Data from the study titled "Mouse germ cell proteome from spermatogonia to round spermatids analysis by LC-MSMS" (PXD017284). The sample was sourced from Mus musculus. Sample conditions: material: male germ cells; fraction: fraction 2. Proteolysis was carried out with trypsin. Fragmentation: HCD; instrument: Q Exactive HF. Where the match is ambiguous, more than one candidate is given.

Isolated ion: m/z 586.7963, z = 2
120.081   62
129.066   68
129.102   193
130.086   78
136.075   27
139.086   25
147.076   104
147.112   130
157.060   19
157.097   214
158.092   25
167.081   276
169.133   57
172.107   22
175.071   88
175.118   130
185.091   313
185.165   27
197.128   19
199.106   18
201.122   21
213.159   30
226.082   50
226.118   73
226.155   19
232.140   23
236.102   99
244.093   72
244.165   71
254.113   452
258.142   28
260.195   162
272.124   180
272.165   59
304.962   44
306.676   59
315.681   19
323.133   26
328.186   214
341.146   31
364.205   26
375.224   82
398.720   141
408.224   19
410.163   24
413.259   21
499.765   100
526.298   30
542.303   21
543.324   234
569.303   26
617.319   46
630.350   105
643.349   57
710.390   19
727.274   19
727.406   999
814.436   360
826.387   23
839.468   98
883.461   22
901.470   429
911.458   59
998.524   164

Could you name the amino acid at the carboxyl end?
Arginine [R].

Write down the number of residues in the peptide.
12 residues in total.

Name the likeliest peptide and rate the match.
SSPSSPSPTLGR - near certain, 99%

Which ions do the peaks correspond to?
147.076 = a2, 157.060 = b2-H2O, 157.097 = int. SP-CO, 158.092 = y1-NH3, 167.081 = int. SP-H2O, 175.071 = b2, 175.118 = y1, 185.091 = int. SP, 199.106 = int. PT, 232.140 = y2, 254.113 = b3-H2O, 272.124 = b3, 306.676 = y6-H2O^2, 315.681 = y6^2, 341.146 = b4-H2O, 364.205 = y7^2, 398.720 = y8-H2O^2, 499.765 = y10^2, 526.298 = y5-NH3, 543.324 = y5, 630.350 = y6, 727.406 = y7, 814.436 = y8, 883.461 = y9-H2O, 901.470 = y9, 998.524 = y10

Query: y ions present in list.
y1, y2, y5, y6, y7, y8, y9 and y10.

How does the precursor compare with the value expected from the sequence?
Using the theoretical m/z of 586.7989, one obtains an error of -4.5 ppm.